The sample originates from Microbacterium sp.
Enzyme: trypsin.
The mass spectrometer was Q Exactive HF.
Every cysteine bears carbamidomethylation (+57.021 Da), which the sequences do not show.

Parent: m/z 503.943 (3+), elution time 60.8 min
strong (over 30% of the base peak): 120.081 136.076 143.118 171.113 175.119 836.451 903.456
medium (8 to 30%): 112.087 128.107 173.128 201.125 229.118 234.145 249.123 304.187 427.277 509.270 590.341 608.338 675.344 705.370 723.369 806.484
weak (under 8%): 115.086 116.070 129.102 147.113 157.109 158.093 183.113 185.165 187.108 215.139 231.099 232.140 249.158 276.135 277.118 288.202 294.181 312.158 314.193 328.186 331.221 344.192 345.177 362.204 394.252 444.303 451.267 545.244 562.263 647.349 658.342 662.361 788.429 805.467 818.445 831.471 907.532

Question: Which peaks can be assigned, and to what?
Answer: 175.119 y1 +R, 331.221 y2 +R, 444.303 y3 +L, 304.187 y4++ +Y, 277.118 b2 +FE, 562.263 b4 +RE, 675.344 b5 +L, 788.429 b6 +L, 903.456 b7 +D, 157.109 y1-H2O, 158.093 y1-NH3, 314.193 y2-NH3, 427.277 y3-NH3, 590.341 y4-NH3, 705.370 y5-NH3, 818.445 y6-NH3, 249.123 a2, 647.349 a5, 201.125 internal-LD-CO, 229.118 internal-LD, 112.087 immonium R-NH3, 120.081 immonium F, 136.076 immonium Y

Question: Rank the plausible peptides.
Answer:
#1 FERELLDYLRR (near certain, 99%)
Probably co-isolated: AVLDVFQSK, 2+, precursor 503.78. Ions: 147.113 y1, 171.113 b2, 234.145 y2, 362.204 y3, 509.270 y4, 608.338 y5, 723.369 y6, 836.451 y7